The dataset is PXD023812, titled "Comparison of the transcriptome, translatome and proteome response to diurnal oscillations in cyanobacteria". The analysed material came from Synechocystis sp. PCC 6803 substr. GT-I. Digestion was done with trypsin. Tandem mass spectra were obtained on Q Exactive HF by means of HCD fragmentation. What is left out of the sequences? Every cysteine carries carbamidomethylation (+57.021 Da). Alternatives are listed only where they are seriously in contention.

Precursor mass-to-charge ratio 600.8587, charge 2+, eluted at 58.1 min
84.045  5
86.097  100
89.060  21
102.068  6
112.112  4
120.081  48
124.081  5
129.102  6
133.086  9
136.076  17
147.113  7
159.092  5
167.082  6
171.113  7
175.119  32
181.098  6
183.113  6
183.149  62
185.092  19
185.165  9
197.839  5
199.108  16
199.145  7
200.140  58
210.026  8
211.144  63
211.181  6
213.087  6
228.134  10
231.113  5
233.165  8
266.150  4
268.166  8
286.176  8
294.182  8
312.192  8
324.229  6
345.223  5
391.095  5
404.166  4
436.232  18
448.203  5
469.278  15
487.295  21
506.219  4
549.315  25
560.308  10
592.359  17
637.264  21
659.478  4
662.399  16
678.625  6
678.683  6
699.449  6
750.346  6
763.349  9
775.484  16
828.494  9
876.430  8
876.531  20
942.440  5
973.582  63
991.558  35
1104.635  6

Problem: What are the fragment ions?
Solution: 175.119 (y1), 436.232 (y3), 549.315 (y4), 662.399 (y5), 775.484 (y6), 876.531 (y7), 973.582 (y8), 487.295 (y8^2), 228.134 (b2), 200.140 (a2), 171.113 (internal PT-CO), 181.098 (internal PT-H2O), 183.149 (internal LP-CO), 199.108 (internal PT), 211.144 (internal LP), 294.182 (internal LPT-H2O), 312.192 (internal LPT), 86.097 (immonium L/I), 120.081 (immonium F)

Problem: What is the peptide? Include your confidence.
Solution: NLPTLILFNR
Posterior probability: 0.99
Also possible: none found

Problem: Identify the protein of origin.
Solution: Thioredoxin M (trx, P72643), residues 87 to 96.

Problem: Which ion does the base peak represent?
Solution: The signal at m/z 86.097 is annotated immonium L/I: the immonium ion of leucine or isoleucine.